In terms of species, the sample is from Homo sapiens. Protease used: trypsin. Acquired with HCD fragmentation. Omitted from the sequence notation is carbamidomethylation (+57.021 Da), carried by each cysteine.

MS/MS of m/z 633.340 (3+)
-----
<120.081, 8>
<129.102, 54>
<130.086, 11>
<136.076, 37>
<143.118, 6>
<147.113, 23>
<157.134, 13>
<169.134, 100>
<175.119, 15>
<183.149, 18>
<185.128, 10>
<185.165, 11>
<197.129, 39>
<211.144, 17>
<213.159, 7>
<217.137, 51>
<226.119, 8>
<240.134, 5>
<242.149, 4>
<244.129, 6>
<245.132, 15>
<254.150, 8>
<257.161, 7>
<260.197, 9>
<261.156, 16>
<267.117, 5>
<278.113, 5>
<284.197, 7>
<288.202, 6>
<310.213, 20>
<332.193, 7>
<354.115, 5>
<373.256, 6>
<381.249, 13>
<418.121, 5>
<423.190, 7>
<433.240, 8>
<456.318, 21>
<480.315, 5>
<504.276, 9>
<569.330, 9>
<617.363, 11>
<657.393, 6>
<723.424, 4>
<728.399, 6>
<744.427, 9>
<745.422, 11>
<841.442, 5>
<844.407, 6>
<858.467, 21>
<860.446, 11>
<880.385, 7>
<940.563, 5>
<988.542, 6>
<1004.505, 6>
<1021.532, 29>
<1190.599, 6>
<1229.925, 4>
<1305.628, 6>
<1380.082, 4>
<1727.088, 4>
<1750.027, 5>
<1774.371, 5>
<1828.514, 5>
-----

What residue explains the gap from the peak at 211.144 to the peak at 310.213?
The match is valine (V): gap 99.069, residue mass 99.068.

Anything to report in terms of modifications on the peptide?
Yes, the peptide bears deamidation on N11.

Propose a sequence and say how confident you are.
{"IPVIAVDSDKN(deam)QLATANK": "85%"}

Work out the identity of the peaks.
147.11 = y1+, 261.16 = y2+, 332.19 = y3+, 433.24 = y4+, 504.28 = y5+, 617.36 = y6+, 745.42 = y7+, 860.45 = y8+, 988.54 = y9+, 1190.60 = y11+, 1305.63 = y12+, 211.14 = b2+, 310.21 = b3+, 129.10 = y1-H2O+, 130.09 = y1-NH3+, 244.13 = y2-NH3+, 728.40 = y7-NH3+, 183.15 = a2+, 284.20 = int(VIA), 381.25 = int(PVIA), 480.32 = int(PVIAV)